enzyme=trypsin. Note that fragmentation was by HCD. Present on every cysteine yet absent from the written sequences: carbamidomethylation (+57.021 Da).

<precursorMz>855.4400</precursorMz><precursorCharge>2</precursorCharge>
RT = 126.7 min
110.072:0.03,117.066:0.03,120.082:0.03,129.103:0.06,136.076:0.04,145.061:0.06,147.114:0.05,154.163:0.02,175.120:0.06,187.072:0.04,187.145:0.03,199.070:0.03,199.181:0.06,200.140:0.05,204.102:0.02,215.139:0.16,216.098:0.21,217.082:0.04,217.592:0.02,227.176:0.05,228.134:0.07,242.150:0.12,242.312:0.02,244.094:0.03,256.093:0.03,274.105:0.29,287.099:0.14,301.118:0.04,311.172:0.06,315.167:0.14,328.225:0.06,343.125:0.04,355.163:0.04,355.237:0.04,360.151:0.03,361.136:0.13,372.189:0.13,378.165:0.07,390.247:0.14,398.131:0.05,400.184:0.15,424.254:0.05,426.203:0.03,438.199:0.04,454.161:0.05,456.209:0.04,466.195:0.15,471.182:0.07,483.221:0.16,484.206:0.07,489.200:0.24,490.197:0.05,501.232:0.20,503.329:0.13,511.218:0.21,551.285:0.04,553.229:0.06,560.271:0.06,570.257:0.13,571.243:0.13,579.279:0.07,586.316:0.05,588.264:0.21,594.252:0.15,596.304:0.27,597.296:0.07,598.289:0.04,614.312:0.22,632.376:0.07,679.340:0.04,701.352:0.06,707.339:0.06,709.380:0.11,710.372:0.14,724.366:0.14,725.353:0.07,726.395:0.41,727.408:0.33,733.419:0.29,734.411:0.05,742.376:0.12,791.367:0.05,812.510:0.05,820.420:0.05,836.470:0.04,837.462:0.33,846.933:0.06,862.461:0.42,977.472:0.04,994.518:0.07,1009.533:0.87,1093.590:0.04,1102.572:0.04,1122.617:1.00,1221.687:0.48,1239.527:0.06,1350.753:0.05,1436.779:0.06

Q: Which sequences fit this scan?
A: SGESQVLFETEISRK (prob. 99%)

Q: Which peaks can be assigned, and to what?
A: 147.114 [y1]; 390.247 [y3]; 503.329 [y4]; 632.376 [y5]; 733.419 [y6]; 862.461 [y7]; 1009.533 [y8]; 1122.617 [y9]; 1221.687 [y10]; 1436.779 [y12]; 145.061 [b2]; 274.105 [b3]; 361.136 [b4]; 489.200 [b5]; 588.264 [b6]; 701.352 [b7]; 977.472 [b9]; 129.103 [y1-H2O]; 710.372 [y12-NH3^2]; 256.093 [b3-H2O]; 343.125 [b4-H2O]; 471.182 [b5-H2O]; 570.257 [b6-H2O]; 571.243 [b6-NH3]; 117.066 [a2]; 560.271 [a6]; 846.933 [parent-NH3^2]; 187.072 [internal GE]; 199.070 [internal ES-H2O]; 200.140 [internal QV-CO]; 216.098 [internal SQ]; 217.082 [internal ES]; 228.134 [internal QV]; 315.167 [internal SQV]; 378.165 [internal FET]; 120.082 [imm(F)]